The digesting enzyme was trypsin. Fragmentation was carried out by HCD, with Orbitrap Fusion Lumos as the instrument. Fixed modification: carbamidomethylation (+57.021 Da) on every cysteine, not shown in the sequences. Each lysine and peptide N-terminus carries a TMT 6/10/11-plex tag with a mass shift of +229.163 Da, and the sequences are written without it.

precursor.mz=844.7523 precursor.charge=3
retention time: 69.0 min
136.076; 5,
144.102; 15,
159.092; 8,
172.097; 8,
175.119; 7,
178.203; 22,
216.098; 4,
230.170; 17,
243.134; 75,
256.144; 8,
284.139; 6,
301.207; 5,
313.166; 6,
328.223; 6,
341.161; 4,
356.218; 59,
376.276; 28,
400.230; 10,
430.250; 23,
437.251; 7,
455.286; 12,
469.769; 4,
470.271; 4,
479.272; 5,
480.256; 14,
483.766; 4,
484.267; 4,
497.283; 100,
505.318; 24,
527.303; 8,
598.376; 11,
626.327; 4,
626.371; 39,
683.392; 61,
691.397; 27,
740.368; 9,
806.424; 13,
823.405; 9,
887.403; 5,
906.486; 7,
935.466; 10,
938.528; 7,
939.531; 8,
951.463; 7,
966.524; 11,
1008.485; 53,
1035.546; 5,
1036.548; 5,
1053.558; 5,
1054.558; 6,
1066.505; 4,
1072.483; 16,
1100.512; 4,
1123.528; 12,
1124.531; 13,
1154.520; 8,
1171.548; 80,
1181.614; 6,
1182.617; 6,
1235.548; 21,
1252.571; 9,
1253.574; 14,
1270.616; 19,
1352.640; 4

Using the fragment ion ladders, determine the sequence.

The neutral mass is 2531.235 Da for the 3+ precursor at m/z 844.7523.

Series: y; read from: C-terminus; start: water plus a proton (19.018):
y1 376.276: +357.258 = K(+229.16)
y2 505.318: +129.042 = E
y3 691.397: +186.079 = W
y4 806.424: +115.027 = D
y5 935.466: +129.042 = E
y6 1066.505: +131.039 = M
y7 1123.528: +57.023 = G
y8 1252.571: +129.043 = E
Taking the last y ion from MH+ leaves 1279.67 = an unread stretch

The b ions, taken from the N-terminus, build up from a proton (1.007):
b1 301.207: +300.200 = A with the terminal +229.16
b2 430.250: +129.043 = E
b3 527.303: +97.053 = P
b4 626.371: +99.068 = V
b5 683.392: +57.021 = G
b7 966.524: +283.132 = a gap that could be P + W
b8 1053.558: +87.034 = S
b9 1181.614: +128.056 = Q

Across the two ladders, b 1181.614 to the complement of y 1252.571: 99.06 = V

The steps fix AEPVG<283.132>SQVEGMEDWEK, where a mass stands for residues that they leave open.

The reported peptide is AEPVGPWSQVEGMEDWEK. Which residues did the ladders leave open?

Gap 283.132 -> PW (283.132)
Whole peptide: calculated 2531.241 Da, measured 2531.235.

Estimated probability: 99%
Peaks accounted for: 159.092 (immonium W), 230.170 (whole tag), 301.207 (b1), 341.161 (int GPW), 376.276 (y1), 430.250 (b2), 505.318 (y2), 527.303 (b3), 598.376 (a4), 626.371 (b4), 683.392 (b5), 691.397 (y3), 806.424 (y4), 935.466 (y5), 938.528 (a7), 939.531 (a7 isotope), 966.524 (b7), 1035.546 (b8-H2O), 1036.548 (b8-H2O isotope), 1053.558 (b8), 1054.558 (b8 isotope), 1066.505 (y6), 1123.528 (y7), 1124.531 (y7 isotope), 1181.614 (b9), 1182.617 (b9 isotope), 1235.548 (y8-NH3), 1252.571 (y8)